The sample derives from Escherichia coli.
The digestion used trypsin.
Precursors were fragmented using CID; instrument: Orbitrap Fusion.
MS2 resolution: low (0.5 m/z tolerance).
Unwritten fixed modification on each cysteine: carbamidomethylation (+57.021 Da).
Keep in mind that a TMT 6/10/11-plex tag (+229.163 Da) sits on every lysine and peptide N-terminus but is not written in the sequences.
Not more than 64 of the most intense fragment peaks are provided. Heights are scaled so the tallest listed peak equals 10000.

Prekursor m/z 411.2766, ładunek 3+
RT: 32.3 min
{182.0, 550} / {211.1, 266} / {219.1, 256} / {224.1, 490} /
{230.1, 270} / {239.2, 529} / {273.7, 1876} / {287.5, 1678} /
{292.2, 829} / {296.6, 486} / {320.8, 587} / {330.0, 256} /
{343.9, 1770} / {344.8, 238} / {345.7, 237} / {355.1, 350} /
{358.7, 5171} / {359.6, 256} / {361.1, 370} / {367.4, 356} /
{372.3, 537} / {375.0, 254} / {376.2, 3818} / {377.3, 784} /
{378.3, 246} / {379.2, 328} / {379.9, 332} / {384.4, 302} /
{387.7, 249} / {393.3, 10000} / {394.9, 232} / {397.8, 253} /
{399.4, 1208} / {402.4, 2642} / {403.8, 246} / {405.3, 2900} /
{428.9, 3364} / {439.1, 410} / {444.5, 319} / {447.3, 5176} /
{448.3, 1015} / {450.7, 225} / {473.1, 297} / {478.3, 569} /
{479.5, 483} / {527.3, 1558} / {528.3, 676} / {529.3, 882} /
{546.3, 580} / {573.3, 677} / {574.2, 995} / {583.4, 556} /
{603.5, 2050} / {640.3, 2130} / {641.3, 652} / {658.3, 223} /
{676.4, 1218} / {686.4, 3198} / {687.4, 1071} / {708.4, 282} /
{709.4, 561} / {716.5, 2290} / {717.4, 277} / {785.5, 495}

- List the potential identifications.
  LTEIVAK
Confidence: very high

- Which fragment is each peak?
  273.7  y3(2+)
343.9  b4(2+)
376.2  y1
377.3  y1 13C
393.3  b5(2+)
405.3  prec-H2O(3+)
428.9  b6(2+)
447.3  y2
448.3  y2 13C
529.3  y3-NH3
546.3  y3
573.3  b3
686.4  b4
687.4  b4 13C
785.5  b5